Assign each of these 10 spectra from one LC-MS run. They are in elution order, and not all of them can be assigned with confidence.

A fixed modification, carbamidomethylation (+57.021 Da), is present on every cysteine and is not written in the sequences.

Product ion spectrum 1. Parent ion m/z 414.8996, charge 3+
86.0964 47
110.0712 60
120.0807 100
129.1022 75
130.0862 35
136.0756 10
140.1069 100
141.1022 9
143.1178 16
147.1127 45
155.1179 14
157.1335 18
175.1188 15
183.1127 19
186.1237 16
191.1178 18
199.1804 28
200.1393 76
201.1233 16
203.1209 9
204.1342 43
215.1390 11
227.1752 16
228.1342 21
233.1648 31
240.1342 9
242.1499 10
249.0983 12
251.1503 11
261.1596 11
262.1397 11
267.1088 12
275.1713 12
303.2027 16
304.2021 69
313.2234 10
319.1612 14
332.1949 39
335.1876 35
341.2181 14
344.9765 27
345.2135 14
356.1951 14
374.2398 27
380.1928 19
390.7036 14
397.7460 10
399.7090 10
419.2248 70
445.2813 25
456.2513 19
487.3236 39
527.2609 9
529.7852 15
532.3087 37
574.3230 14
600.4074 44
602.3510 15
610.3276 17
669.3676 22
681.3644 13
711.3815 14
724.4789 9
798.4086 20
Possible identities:
* K(+56.03)FLEHLSGAGK: toss-up, 60%
* (+56.03)-KFLEHLSGAGK: long shot, 30%
Source protein: ATP-dependent 6-phosphofructokinase, platelet type (PFKP, Q01813)
Peak identities, taking the likeliest candidate:
120.0807	F immonium
129.1022	y1-18
419.2248	y5
304.2021	a2
110.0712	H immonium
86.0964	L/I immonium
147.1127	y1
204.1342	y2
332.1949	b2
532.3087	y6
130.0862	y1-17
335.1876	y7^2
233.1648	int. FL-28
445.2813	b3
669.3676	y7
798.4086	y8
183.1127	int. LS-18
380.1928	int. LEH
456.2513	b7^2
157.1335	a1
201.1233	int. LS
186.1237	y2-18
529.7852	y10^2
390.7036	y8-18^2
711.3815	b5
574.3230	b4
356.1951	b5^2
249.0983	int. EH-18
267.1088	int. EH
275.1713	y3
261.1596	int. FL
251.1503	int. HL
399.7090	y8^2
527.2609	int. FLEH

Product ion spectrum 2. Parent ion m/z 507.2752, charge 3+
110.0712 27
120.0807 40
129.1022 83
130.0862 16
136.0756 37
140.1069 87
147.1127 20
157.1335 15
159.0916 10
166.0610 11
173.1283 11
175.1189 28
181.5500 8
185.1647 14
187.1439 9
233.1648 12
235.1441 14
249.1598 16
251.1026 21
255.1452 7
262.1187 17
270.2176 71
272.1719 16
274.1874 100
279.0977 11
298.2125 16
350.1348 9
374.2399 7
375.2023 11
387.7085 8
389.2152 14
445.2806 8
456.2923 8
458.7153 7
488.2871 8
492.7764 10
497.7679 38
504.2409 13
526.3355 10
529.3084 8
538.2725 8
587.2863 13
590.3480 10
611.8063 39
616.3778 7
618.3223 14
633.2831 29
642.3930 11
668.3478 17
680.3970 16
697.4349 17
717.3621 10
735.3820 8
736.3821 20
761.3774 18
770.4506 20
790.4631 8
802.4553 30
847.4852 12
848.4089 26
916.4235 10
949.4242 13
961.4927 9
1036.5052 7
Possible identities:
* K(+56.03)LFNLSKEDDVR: very likely, 90%
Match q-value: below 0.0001 | Source protein: Small ribosomal subunit protein eS6 (RPS6, P62753) | Order not shown by the fragments: none
Peak identities:
274.1874	y2
270.2176	a2
120.0807	F immonium
611.8063	y10^2
633.2831	y5
175.1189	y1
848.4089	y7
761.3774	y6
668.3478	y11^2
298.2125	b2
157.1335	a1
389.2152	y3
504.2409	y4
375.2023	int. LFN
961.4927	y8
488.2871	int. LFNL
538.2725	y9^2
445.2806	b3

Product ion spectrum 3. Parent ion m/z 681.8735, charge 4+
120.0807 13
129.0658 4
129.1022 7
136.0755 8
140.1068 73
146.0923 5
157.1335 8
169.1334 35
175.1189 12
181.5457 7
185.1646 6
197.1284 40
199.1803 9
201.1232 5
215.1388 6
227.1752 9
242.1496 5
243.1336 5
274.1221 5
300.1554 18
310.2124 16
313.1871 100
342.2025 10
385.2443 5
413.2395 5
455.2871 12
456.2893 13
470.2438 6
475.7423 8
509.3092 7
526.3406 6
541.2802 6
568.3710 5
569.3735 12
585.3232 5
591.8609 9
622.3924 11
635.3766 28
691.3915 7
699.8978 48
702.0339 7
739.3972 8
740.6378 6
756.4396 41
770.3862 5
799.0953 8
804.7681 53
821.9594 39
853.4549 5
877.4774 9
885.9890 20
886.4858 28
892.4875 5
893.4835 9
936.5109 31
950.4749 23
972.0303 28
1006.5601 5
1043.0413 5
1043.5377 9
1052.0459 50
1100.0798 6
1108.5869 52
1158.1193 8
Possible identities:
* AGK(+56.03)PVICATQMLESMIKK(+56.03)PRPTR: toss-up, 45%
* AGK(+56.03)PVICATQMLESMIK(+56.03)KPRPTR: toss-up, 40%
Source protein: Pyruvate kinase PKM (PKM, P14618)
Peak identities, taking the likeliest candidate:
313.1871	b3
804.7681	y20^3
1108.5869	y18^2
1052.0459	y17^2
699.8978	y11^2
756.4396	y12^2
197.1284	int. PV
821.9594	y13^2
169.1334	int. PV-28
936.5109	y15^2
635.3766	y10^2
886.4858	y14^2 isotope
972.0303	y16^2
885.9890	y14^2
310.2124	int. PVI
175.1189	y1
622.3924	b6
1043.5377	y17-17^2
591.8609	y9^2
877.4774	y14-17^2
1158.1193	y19^2
739.3972	y18^3
509.3092	b5
1100.0798	y18-17^2
215.1388	int. LE-28
526.3406	y8^2
470.2438	int. PVIC
541.2802	int. PVICA
242.1496	int. GK(+56.03)
243.1336	int. LE
274.1221	int. IC
853.4549	b8
1043.0413	y17-18^2
129.0658	b2

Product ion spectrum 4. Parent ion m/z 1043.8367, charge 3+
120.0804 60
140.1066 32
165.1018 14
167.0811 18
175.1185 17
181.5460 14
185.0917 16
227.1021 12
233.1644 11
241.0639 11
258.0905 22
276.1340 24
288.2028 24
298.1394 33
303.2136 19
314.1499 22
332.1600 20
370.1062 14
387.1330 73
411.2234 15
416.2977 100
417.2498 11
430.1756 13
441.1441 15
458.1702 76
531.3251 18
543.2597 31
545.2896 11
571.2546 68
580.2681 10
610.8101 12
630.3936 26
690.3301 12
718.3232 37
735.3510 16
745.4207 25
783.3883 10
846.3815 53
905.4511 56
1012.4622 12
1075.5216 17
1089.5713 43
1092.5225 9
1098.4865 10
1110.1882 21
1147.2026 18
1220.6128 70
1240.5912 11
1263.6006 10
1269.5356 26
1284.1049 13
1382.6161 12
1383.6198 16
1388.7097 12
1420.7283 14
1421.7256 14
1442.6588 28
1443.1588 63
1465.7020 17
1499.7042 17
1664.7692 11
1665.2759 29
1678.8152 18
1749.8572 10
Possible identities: unknown

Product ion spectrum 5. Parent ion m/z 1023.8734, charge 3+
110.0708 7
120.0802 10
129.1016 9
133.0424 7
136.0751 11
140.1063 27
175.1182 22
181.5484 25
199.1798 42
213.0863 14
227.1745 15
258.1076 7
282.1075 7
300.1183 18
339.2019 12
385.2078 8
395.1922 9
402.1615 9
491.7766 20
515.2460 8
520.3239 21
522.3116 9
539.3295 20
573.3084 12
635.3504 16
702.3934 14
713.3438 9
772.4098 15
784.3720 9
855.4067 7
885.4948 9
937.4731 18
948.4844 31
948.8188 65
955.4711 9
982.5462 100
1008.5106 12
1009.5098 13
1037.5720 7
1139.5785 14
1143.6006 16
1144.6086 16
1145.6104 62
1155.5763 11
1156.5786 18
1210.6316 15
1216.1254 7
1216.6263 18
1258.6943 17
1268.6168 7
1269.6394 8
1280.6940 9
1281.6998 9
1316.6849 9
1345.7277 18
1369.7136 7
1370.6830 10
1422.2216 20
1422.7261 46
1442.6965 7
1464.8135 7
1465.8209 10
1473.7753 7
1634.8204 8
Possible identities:
* LIPDSIGKDIEK(+56.03)ACQSIYPLHDVFVR: likely, 80%
* LIPDSIGK(+56.03)DIEKACQSIYPLHDVFVR: long shot, 10%
Source protein: Small ribosomal subunit protein eS1 (RPS3A, P61247)
Peak identities, taking the likeliest candidate:
982.5462	y8
948.8188	y24^3 isotope
1145.6104	y9
1422.7261	y24^2 isotope
199.1798	a2
948.4844	y24^3
175.1182	y1
520.3239	y4
491.7766	y8^2
1422.2216	y24^2
1345.7277	y11
1216.6263	y20^2 isotope
300.1183	int. PDS
1258.6943	y10
635.3504	y5
227.1745	b2
772.4098	y6
213.0863	int. PD
1009.5098	y16^2
573.3084	y9^2
136.0751	Y immonium
120.0802	F immonium
885.4948	y7
385.2078	int. EK(+56.03)A
133.0424	C(cam) immonium
1216.1254	y20^2
1473.7753	y12
282.1075	int. PDS-18
110.0708	H immonium

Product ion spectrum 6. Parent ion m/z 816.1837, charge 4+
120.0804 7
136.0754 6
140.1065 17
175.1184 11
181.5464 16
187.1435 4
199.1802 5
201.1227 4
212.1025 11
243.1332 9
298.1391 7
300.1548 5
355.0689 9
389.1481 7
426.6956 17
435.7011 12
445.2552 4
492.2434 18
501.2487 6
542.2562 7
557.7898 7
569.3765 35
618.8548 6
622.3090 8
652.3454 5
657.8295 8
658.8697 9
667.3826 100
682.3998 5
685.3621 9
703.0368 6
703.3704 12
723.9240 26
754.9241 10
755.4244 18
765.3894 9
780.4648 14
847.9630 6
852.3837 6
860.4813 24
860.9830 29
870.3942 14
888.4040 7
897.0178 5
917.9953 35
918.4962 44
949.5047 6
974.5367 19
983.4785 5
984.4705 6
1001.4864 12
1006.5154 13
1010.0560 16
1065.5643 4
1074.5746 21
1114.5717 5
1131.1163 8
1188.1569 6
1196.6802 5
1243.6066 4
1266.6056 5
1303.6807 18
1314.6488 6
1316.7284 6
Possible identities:
* K(+56.03)DGNASGTTLLEALDCILPPTRPTDK(+56.03)PLR: long shot, 30%
* (+56.03)-KDGNASGTTLLEALDCILPPTRPTDK(+56.03)PLR: long shot, 30%
Peak identities, taking the likeliest candidate:
667.3826	y11^2
918.4962	y15^2 isotope
569.3765	y4
917.9953	y15^2
860.9830	y14^2 isotope
723.9240	y12^2
860.4813	y14^2
1074.5746	y18^2
974.5367	y16^2
492.2434	b10-18^2
1010.0560	y17^2
870.3942	b9-18
780.4648	y13^2
435.7011	b9-18^2
1001.4864	b10
175.1184	y1
658.8697	y11-17^2
243.1332	int. LE
657.8295	b13^2
1131.1163	y19^2
622.3090	b12^2
542.2562	b5
389.1481	int. LDC
557.7898	b11^2
888.4040	b9
618.8548	y10^2
1316.7284	y11-17
984.4705	b10-17
501.2487	b10^2
1314.6488	b13
983.4785	b10-18
300.1548	b2
1114.5717	b11
445.2552	y11^3
1065.5643	y18-18^2
1243.6066	b12

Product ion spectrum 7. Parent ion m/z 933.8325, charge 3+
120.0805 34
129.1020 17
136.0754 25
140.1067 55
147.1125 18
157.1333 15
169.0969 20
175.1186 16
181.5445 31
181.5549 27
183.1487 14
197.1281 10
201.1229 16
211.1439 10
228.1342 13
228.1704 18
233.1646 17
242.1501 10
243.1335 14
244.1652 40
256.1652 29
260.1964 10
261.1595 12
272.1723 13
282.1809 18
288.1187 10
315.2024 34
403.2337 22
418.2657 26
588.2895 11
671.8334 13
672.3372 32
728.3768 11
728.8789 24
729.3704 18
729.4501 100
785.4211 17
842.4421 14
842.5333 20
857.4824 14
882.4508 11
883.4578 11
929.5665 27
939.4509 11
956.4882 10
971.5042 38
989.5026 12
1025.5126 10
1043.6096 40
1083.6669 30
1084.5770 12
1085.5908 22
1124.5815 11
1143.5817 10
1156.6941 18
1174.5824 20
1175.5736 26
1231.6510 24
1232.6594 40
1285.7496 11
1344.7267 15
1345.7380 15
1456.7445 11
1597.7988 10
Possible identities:
* K(+56.03)AFEEAEKNAPAIIFIDELDAIAPK: very likely, 90%
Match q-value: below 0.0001 | Source protein: Transitional endoplasmic reticulum ATPase (VCP, P55072) | Order not shown by the fragments: K1-A2, E4-A10, P11-A12, D17-I22
Peak identities:
244.1652	y2
971.5042	y9
315.2024	y3
120.0805	F immonium
256.1652	b2
1231.6510	y11
403.2337	b3
1174.5824	b10
228.1704	a2
282.1809	int. PAI
147.1125	y1
129.1020	y1-18
157.1333	a1
671.8334	b12^2
1084.5770	y10
728.3768	b13^2

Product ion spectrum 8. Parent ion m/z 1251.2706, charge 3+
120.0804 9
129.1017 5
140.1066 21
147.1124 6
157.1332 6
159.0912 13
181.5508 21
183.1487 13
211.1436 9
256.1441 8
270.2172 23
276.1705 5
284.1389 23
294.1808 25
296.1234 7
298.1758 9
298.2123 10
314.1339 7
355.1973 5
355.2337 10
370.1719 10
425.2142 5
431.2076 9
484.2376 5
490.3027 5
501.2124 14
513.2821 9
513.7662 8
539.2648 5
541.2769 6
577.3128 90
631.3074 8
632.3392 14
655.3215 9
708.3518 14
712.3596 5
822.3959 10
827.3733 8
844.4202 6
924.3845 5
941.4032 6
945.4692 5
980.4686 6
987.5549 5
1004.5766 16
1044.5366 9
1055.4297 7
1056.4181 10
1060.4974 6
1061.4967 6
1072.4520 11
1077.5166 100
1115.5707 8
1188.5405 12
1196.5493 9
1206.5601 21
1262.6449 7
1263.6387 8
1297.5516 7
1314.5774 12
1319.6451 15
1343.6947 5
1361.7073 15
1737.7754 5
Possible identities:
* K(+56.03)IGYNPDTVAFVPISGWNGDNMLEPSANMPWFK: likely, 80%
* (+56.03)-KIGYNPDTVAFVPISGWNGDNMLEPSANMPWFK: long shot, 10%
Peak identities, taking the likeliest candidate:
1077.5166	y9
577.3128	y4
294.1808	y2
270.2172	a2
284.1389	int. PW
1206.5601	y10
1319.6451	y11
1361.7073	b12
708.3518	y5
632.3392	b5
501.2124	int. PSANM
159.0912	W immonium
183.1487	int. PI-28
1188.5405	y10-18
822.3959	y6
298.2123	b2
370.1719	int. PSAN
355.2337	b3
431.2076	int. PWF
655.3215	int. PISGWN
211.1436	int. PI
298.1758	int. PIS
120.0804	F immonium
1044.5366	b9
513.7662	b9-18^2
1263.6387	b11 isotope
1115.5707	b10
631.3074	int. PDTVAF
256.1441	int. PW-28
314.1339	int. PDT
296.1234	int. PDT-18
1262.6449	b11
980.4686	y8
541.2769	int. PISGW
844.4202	b7
1061.4967	y9-17 isotope
147.1124	y1
1060.4974	y9-17
157.1332	a1
129.1017	y1-18
276.1705	y2-18
712.3596	b6-17
484.2376	int. PDTVA
539.2648	y9^2
355.1973	int. PISG
1343.6947	b12-18
945.4692	b8

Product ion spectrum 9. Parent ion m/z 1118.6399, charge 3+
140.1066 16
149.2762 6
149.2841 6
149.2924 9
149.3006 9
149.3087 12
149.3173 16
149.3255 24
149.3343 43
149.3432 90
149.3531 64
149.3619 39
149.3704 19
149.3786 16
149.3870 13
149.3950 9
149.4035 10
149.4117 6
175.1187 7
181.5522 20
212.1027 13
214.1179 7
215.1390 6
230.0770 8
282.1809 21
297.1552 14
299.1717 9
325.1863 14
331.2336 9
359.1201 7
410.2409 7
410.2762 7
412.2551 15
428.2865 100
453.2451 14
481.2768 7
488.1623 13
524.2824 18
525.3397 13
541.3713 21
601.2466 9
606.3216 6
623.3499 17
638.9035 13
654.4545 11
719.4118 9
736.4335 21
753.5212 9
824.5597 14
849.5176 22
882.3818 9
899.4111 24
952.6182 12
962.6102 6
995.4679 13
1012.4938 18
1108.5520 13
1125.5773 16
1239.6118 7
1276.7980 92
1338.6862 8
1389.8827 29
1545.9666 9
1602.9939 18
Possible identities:
* NDEELNK(+56.03)LLGGVTIAQGGVLPNIQAVLLPK(+56.03)K: very likely, 90%
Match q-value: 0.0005 | Order not shown by the fragments: N1-D2, N6-K7, T13-Q16, G18-V19, P21-I23, K30-K31
Peak identities:
428.2865	y3
1276.7980	y11
1389.8827	y12
899.4111	b7
541.3713	y4
282.1809	int. PK(+56.03)
524.2824	int. PNIQA
1602.9939	y15
1012.4938	b8
623.3499	int. PNIQAV
1125.5773	b9
412.2551	int. LNK(+56.03)
325.1863	int. LPN
453.2451	int. PNIQ
824.5597	y7
212.1027	int. PN
638.9035	y11^2
488.1623	b4
525.3397	int. LNK(+56.03)L
995.4679	b8-17
1108.5520	b9-17
952.6182	y8
654.4545	y5
601.2466	b5
882.3818	b7-17
331.2336	y2
1545.9666	y14
753.5212	y6
299.1717	int. NK(+56.03)
230.0770	b2
1338.6862	b12
214.1179	int. GGV
359.1201	b3
410.2762	y3-18
1239.6118	b11
215.1390	int. TI

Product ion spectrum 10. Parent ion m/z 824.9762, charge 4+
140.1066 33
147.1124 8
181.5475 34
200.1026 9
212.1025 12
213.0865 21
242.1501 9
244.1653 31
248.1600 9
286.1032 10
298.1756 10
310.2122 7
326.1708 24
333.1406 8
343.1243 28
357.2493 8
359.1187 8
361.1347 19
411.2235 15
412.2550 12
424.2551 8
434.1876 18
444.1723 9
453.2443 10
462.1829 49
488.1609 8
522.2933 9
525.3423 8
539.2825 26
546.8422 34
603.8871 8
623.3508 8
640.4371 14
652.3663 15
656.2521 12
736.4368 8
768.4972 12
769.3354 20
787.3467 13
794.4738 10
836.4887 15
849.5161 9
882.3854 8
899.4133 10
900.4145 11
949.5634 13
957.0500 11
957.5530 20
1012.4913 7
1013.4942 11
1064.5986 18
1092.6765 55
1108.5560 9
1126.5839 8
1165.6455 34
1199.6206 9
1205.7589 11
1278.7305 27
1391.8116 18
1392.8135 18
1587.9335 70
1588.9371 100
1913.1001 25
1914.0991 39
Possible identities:
* NDEELNK(+56.03)LLGK(+56.03)VTIAQGGVLPNIQAVLLPK: toss-up, 40%
Peak identities:
1092.6765	y10
546.8422	y10^2
244.1653	y2
640.4371	y6
768.4972	y7
1205.7589	y11
899.4133	b7
1108.5560	b9-17
357.2493	y3
882.3854	b7-17
147.1124	y1
488.1609	b4
359.1187	b3
1012.4913	b8

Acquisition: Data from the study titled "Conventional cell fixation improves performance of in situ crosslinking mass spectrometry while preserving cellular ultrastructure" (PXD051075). Species in the dataset: Escherichia coli and Homo sapiens. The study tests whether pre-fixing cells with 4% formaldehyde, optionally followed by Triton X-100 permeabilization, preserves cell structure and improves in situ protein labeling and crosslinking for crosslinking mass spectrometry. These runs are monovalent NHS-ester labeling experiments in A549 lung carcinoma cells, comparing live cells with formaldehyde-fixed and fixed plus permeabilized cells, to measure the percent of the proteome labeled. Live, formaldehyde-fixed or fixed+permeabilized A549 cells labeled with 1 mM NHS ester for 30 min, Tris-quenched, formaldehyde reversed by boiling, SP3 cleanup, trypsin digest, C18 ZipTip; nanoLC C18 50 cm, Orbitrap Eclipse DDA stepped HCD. Recorded for this sample: strain: A549; material: cells; treatment: 4% formaldehyde fixation; dose: 1 mM labeling reagent; time: 30 min labeling; medium: Ham's F-12K with 10% FBS. Protease for the digest: trypsin. Which instrument and fragmentation? Orbitrap Eclipse and HCD.